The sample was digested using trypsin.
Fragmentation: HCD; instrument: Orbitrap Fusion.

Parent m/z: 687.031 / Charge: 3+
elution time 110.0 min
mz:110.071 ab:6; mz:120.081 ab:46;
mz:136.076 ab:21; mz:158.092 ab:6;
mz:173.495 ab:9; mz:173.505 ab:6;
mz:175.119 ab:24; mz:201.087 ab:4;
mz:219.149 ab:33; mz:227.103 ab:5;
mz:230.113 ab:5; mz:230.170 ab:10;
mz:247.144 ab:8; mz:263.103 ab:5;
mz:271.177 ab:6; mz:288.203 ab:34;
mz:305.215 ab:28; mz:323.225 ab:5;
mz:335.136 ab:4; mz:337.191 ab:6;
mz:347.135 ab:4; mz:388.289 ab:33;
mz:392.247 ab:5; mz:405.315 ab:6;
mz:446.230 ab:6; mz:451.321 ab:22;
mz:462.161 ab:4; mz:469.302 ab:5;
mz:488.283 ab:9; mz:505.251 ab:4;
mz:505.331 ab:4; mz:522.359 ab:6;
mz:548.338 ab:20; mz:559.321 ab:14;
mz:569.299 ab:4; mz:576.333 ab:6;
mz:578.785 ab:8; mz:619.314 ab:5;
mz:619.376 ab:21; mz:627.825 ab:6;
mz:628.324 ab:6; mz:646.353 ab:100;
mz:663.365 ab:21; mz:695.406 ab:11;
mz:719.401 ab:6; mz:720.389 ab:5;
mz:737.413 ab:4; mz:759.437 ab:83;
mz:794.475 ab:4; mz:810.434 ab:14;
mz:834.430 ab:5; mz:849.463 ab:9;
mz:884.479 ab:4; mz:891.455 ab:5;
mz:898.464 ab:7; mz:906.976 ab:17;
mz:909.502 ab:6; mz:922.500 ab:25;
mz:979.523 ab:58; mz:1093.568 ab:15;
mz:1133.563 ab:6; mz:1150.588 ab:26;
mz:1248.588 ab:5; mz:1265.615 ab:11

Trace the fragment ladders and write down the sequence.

The precursor is at m/z 687.031, its charge is 3+, and its neutral mass is 2058.071 Da.

y series, reading in from the C-terminus, initial value water plus a proton (19.018):
y1 175.119: +156.101 = R
y2 288.203: +113.084 = L/I
y4 488.283: +200.080 = a gap that could be A + E
y5 559.321: +71.038 = A
y6 646.353: +87.032 = S
y7 759.437: +113.084 = L/I
y8 922.500: +163.063 = Y
y9 979.523: +57.023 = G
y10 1093.568: +114.045 = N
y11 1150.588: +57.020 = G
y12 1265.615: +115.027 = D
Whole peptide (MH+) minus the last y ion: 793.46 = a gap, left open

b ladder (N-terminus first), start = proton (1.007):
b2 247.144: +246.137 = a gap that could be F + V
b4 794.475: +547.331 = a gap that could be D + K(+304.21)
b5 909.502: +115.027 = D

Sequence with mass gaps: [246.137][547.331]DGNGYLSA[200.080]LR. L stands for leucine or isoleucine, which have the same mass.

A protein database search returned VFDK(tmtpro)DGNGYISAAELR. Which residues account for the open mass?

246.137 = VF (calculated 246.137)
547.331 = DK(tmtpro) (calculated 547.329)
200.080 = AE (calculated 200.080)
Calculated mass 2058.071 Da; observed 2058.071 Da.

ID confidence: almost certain, 99%
Ion assignments:
| m/z | ion |
|---|---|
| 175.119 | y1+ |
| 288.203 | y2+ |
| 488.283 | y4+ |
| 559.321 | y5+ |
| 646.353 | y6+ |
| 759.437 | y7+ |
| 922.500 | y8+ |
| 979.523 | y9+ |
| 1093.568 | y10+ |
| 1150.588 | y11+ |
| 1265.615 | y12+ |
| 849.463 | y13++ |
| 906.976 | y14++ |
| 247.144 | b2+ |
| 794.475 | b4+ |
| 909.502 | b5+ |
| 569.299 | b8++ |
| 158.092 | y1-NH3+ |
| 271.177 | y2-NH3+ |
| 1133.563 | y11-NH3+ |
| 1248.588 | y12-NH3+ |
| 898.464 | y14-NH3++ |
| 219.149 | a2+ |
| 201.087 | internal AE |
| 230.113 | internal SAA |
| 263.103 | internal FD |
| 335.136 | internal NGY |
| 548.338 | internal DK(tmtpro) |
| 663.365 | internal DK(tmtpro)D |
| 695.406 | internal FDK(tmtpro) |
| 719.401 | internal K(tmtpro)DGN |
| 720.389 | internal DK(tmtpro)DG |
| 810.434 | internal FDK(tmtpro)D |
| 120.081 | imm(F) |
| 136.076 | imm(Y) |
| 305.215 | intact tag |